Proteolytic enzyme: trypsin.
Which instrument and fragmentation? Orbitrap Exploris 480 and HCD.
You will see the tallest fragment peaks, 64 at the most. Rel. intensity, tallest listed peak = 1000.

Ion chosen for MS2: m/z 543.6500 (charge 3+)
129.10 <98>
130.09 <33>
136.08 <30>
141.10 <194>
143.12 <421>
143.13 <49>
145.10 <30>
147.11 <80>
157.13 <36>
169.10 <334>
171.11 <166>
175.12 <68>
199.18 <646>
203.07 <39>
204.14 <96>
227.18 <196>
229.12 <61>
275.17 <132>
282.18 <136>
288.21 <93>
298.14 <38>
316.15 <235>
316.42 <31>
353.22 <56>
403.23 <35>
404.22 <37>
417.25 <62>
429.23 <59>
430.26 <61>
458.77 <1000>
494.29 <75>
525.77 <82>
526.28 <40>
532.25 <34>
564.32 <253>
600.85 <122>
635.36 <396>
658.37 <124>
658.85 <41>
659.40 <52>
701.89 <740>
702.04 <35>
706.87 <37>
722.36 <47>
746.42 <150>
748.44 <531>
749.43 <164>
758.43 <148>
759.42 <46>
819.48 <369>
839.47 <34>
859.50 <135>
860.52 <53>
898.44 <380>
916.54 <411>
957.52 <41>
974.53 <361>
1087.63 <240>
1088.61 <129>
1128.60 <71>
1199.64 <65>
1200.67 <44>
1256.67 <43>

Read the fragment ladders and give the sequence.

Neutral precursor mass: 1627.928 Da, from m/z 543.6500 at charge 3+.

y series, read from the C-terminus, starting from water plus a proton (19.018):
y1 147.11: +128.09 = K
y2 204.14: +57.03 = G
y3 275.17: +71.03 = A
y4 404.22: +129.05 = E
y6 659.40: +255.18 = a gap that could be R + V
y7 746.42: +87.02 = S
y8 859.50: +113.08 = L/I
y9 974.53: +115.03 = D
y10 1087.63: +113.10 = L/I
Gap between the last y ion and the whole peptide (MH+): 541.31 = a stretch that the mass alone does not identify

The b-ion series, read from the N-terminus, with a start of 1.007 (one proton):
b2 227.18: +226.17 = maybe L/I + L/I
b4 429.23: +202.05 = a gap that could be D + S

The complement of y 1087.63 lies 113.08 from b 429.23: L/I

Partial sequence: [gap 226.17][gap 202.05]LLDLS[gap 255.18]EAGK. L is written for L/I.

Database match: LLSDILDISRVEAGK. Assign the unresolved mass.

226.17 = LL (calculated 226.168)
202.05 = SD (calculated 202.059)
255.18 = RV (calculated 255.170)
Calculated mass 1627.914 Da; observed 1627.928 Da.

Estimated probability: 99%
Ions assigned: 129.10 [y1-18]; 130.09 [y1-17]; 147.11 [y1]; 199.18 [a2]; 204.14 [y2]; 227.18 [b2]; 275.17 [y3]; 298.14 [int. LSD-18]; 316.15 [int. LSD]; 404.22 [y4]; 429.23 [b4]; 430.26 [y8(2+)]; 600.85 [y11(2+)]; 658.37 [y12(2+)]; 659.40 [y6]; 701.89 [y13(2+)]; 746.42 [y7]; 749.43 [y14-18(2+)]; 758.43 [y14(2+)]; 859.50 [y8]; 974.53 [y9]; 1087.63 [y10]
Likely interfering peptide: VAPALAFLER [z=2] - 171.11 [b2]; 175.12 [y1]; 417.25 [y3]; 564.32 [y4]; 635.36 [y5]; 748.44 [y6]; 819.48 [y7]; 916.54 [y8]